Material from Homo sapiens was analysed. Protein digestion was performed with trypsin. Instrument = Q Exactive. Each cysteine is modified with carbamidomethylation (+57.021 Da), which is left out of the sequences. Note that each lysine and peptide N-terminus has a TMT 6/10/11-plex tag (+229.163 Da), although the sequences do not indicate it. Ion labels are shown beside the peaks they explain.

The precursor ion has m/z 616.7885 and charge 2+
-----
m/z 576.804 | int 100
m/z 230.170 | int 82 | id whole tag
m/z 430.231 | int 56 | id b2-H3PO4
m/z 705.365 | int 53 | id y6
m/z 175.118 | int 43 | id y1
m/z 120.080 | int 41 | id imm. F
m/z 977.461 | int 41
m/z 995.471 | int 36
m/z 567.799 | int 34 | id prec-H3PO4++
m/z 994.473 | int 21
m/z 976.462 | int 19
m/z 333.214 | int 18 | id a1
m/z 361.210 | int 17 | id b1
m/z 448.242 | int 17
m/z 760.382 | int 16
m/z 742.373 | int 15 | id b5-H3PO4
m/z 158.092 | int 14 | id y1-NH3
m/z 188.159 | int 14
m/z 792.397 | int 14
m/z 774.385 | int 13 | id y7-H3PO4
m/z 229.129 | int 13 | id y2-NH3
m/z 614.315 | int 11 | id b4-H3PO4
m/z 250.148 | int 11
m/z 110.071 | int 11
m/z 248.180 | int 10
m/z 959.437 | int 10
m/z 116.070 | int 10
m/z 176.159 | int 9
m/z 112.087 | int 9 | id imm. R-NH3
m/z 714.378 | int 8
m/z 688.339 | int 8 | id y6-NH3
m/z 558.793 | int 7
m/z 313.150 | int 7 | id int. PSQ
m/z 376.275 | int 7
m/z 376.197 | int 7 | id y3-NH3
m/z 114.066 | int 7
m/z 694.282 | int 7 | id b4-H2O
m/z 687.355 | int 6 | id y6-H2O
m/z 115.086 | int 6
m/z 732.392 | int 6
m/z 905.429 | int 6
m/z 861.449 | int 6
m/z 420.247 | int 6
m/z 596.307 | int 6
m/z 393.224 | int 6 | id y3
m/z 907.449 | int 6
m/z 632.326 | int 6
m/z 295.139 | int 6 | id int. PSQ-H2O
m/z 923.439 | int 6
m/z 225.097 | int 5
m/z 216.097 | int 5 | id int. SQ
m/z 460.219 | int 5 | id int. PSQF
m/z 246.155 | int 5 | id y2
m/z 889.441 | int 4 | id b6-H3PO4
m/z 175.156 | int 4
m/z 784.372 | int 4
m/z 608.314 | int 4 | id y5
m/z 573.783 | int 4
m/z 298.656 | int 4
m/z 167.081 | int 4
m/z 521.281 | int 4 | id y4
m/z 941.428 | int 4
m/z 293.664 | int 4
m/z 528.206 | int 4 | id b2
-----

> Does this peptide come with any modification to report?
Yes, specifically phosphorylation on S2.

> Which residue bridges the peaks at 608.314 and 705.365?
It works out to 97.051, which fits proline (P) (residue mass 97.053).

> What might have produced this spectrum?
MS(ph)PSQFAR (99%)